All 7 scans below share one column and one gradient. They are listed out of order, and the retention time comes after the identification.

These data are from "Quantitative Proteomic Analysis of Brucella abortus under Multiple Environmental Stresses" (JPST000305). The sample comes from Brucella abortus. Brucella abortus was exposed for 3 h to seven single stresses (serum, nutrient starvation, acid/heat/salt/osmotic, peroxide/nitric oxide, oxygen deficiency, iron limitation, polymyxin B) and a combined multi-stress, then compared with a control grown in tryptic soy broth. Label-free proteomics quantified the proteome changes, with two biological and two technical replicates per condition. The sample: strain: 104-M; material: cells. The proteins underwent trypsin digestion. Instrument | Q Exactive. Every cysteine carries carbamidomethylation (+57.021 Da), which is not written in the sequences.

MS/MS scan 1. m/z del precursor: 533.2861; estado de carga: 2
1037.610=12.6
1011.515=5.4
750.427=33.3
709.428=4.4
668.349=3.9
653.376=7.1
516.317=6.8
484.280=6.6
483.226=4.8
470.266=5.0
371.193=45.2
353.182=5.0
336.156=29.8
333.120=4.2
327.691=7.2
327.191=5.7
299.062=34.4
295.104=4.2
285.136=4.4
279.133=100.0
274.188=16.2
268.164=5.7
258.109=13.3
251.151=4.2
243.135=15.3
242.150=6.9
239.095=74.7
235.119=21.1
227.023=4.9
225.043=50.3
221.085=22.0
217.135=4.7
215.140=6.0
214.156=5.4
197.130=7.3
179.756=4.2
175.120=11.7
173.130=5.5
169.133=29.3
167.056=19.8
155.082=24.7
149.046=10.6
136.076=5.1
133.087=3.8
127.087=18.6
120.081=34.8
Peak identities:
120.081	F immonium
136.076	Y immonium
215.140	a2
243.135	b2
279.133	y2
336.156	y3
353.182	b3-H2O
371.193	b3
470.266	EQIV internal
483.226	y4
484.280	b4
Peptide matches:
* IEQIVFGPY [near certain, 99%]
tR = 66.5 min

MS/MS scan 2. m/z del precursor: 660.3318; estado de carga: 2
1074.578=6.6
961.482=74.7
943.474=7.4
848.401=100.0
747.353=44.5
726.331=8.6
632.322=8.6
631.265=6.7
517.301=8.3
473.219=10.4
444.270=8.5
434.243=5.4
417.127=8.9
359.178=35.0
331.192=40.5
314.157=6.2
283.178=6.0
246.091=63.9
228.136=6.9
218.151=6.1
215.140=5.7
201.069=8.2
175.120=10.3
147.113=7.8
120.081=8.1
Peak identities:
147.113	y1
215.140	LT internal
218.151	y2
246.091	b3
359.178	b4
417.127	N[Deamidated]DAD internal
517.301	y5
632.322	y6
747.353	y7
848.401	y8
943.474	y9-H2O
961.482	y9
1074.578	y10
Peptide matches:
* GGMILTN[Deamidated]DADIAK [near certain, 98%]
tR = 45.6 min

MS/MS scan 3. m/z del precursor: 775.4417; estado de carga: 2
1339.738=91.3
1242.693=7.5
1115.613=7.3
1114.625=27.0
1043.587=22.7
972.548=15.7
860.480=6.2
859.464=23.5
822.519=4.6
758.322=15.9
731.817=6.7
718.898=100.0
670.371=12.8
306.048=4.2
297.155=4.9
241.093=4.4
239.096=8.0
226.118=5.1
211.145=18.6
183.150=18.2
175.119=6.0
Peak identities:
175.119	y1
183.150	a2
211.145	b2
226.118	PQ internal
297.155	PQA internal
670.371	y13^2+
718.898	y14^2+
859.464	y8
972.548	y9
1043.587	y10
1114.625	y11
1242.693	y12
1339.738	y13
Peptide matches:
* LPPQAALGEQVISAR [near certain, 99%]
tR = 51.2 min

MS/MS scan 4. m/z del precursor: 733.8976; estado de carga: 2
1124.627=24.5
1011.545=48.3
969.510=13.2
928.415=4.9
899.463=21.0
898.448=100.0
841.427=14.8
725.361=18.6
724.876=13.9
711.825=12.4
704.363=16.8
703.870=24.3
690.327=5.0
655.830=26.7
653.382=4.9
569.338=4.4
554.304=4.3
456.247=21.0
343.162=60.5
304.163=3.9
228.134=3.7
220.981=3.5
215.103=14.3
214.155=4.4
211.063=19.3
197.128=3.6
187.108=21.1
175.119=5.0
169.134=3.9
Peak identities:
175.119	y1
187.108	a2
215.103	b2
228.134	VQ internal
304.163	y2
343.162	b3
456.247	b4
554.304	y4
569.338	b5
653.382	y5
841.427	y7
898.448	y8
1011.545	y9
1124.627	y10
Peptide matches:
* DVQLIGGMVLHER [near certain, 99%]
tR = 56.0 min

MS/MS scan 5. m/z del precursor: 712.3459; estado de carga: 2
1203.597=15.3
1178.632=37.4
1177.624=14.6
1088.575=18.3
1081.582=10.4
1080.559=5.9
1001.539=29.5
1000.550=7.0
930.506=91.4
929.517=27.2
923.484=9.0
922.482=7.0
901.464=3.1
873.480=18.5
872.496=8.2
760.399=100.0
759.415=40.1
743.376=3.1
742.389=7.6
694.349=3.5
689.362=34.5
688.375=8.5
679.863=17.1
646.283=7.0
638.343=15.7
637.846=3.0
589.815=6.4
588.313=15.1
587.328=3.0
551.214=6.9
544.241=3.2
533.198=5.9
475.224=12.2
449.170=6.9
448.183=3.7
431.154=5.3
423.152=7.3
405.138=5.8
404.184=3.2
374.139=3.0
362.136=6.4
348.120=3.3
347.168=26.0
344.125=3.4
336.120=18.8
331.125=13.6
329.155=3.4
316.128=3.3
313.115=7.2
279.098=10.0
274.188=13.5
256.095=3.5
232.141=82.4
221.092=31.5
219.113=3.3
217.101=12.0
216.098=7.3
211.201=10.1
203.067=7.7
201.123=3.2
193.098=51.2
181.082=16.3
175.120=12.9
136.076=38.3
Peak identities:
136.076	Y immonium
175.120	y1
193.098	a2
203.067	DS internal
216.098	SAG internal
221.092	b2
232.141	y2
279.098	YD internal
329.155	y3-H2O
331.125	DSAG internal
336.120	b3
347.168	y3
405.138	b4-H2O
423.152	b4
475.224	y4
533.198	b6-H2O
551.214	b6
588.313	y5
646.283	b7-H2O
689.362	y6
742.389	y7-H2O
743.376	y7-NH3
760.399	y7
873.480	y8
930.506	y9
1001.539	y10
1088.575	y11
1203.597	y12
Peptide matches:
* GYDSAGIATLQN[Deamidated]GR [near certain, 99%]
tR = 39.2 min

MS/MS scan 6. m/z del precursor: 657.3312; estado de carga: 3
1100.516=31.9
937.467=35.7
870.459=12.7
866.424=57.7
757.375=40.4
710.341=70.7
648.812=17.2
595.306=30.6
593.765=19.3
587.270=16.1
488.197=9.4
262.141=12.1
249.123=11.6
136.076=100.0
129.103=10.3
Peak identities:
129.103	y1-H2O
136.076	Y immonium
262.141	y2
488.197	b4
587.270	b5
595.306	y5
710.341	y6
757.375	b7
866.424	y8
870.459	b8
937.467	y9
1100.516	y10
Peptide matches:
* TEEQVAVIYAGVN[Deamidated]GYLDK [near certain, 98%]
tR = 61.2 min

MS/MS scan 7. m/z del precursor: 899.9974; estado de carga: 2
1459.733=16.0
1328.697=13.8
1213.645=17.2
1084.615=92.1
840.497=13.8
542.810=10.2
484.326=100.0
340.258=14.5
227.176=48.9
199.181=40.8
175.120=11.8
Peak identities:
175.120	y1
199.181	a2
227.176	b2
340.258	b3
484.326	y4
542.810	y10^2+
840.497	y8
1084.615	y10
1213.645	y11
1328.697	y12
1459.733	y13
Peptide matches:
* ILLMDEPFGALDPVIR [near certain, 99%]
tR = 76.5 min